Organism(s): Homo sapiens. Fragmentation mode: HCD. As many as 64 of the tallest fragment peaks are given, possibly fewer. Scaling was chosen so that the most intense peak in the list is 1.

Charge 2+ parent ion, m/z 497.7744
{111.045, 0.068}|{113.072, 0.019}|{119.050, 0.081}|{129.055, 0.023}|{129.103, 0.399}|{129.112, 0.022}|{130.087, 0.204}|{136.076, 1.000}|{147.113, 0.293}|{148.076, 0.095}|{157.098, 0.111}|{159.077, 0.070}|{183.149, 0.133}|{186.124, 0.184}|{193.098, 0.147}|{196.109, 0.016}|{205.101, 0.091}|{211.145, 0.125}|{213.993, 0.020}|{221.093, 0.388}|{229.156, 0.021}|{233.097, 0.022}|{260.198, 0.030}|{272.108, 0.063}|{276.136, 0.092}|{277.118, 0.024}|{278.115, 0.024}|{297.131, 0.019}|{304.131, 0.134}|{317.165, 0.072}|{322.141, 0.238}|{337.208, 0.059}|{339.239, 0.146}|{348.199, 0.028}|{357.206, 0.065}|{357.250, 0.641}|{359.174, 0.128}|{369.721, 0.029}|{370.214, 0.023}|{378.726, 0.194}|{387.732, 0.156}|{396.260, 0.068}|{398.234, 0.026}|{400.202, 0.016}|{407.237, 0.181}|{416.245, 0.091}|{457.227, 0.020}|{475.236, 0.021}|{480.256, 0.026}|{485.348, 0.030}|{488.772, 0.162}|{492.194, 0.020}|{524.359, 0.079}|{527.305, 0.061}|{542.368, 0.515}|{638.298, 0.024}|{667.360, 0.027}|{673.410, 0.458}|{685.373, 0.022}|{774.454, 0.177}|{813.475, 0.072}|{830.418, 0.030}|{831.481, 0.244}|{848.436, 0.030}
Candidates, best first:
1. YGTMGKPIK 99%
Modified residues: none
Bonds covered: 8 of 8
Species: Homo sapiens
Precursor neutral mass: 993.534 Da
Ions assigned: 147.11: y1 | 260.20: y2 | 357.25: y3 | 485.35: y4 | 542.37: y5 | 673.41: y6 | 337.21: y6^2+ | 774.45: y7 | 387.73: y7^2+ | 831.48: y8 | 416.25: y8^2+ | 221.09: b2 | 322.14: b3 | 638.30: b6 | 848.44: b8 | 129.10: y1-H2O | 130.09: y1-NH3 | 339.24: y3-H2O | 378.73: y7-H2O^2+ | 813.48: y8-H2O | 407.24: y8-H2O^2+ | 304.13: b3-H2O | 492.19: b5-H2O | 359.17: b7-H2O^2+ | 830.42: b8-H2O | 193.10: a2 | 488.77: precursor-H2O^2+ | 159.08: GT internal | 183.15: PI-CO internal | 186.12: GK internal | 205.10: TM-CO internal | 211.15: PI internal | 233.10: TM internal | 317.17: MGK internal | 396.26: GKPI internal | 136.08: Imm-Y